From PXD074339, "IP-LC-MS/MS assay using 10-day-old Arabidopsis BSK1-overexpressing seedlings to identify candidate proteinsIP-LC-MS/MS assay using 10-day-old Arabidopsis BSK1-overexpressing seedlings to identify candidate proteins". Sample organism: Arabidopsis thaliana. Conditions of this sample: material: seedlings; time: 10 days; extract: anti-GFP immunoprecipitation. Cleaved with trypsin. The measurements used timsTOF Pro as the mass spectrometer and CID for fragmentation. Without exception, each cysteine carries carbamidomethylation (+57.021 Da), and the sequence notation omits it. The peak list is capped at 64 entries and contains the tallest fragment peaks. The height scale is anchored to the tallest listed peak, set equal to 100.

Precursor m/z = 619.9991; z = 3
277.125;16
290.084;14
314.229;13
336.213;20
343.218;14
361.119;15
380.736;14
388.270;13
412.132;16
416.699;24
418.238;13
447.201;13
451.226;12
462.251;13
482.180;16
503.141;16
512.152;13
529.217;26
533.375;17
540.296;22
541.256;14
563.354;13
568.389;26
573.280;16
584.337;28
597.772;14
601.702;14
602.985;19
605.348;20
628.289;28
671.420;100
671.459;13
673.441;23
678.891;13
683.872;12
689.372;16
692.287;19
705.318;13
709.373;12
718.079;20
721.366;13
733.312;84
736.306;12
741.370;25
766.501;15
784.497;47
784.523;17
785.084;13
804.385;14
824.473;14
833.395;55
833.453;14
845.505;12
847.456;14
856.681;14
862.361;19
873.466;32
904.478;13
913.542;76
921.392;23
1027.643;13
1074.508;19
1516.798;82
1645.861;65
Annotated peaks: 336.213 y6(2+); 563.354 y10(2+); 573.280 b5; 671.420 y6; 678.891 y12(2+); 705.318 a6; 733.312 b6; 766.501 y7-18; 784.497 y7; 847.456 b15-18(2+); 913.542 y8; 1074.508 b9; 1516.798 y13; 1645.861 y14
Rank 1: IVECACVIELPELKGK, probability 0.99
PTMs: only the fixed ones | Formula: C81H140N20O25S2 | Precursor mass error: +0.8 ppm | Matched intensity: 39% | Backbone bonds with an ion: 8 of 15 | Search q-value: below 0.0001 | Residues the ladder does not order: I1-V2, V7-I8, P11-K16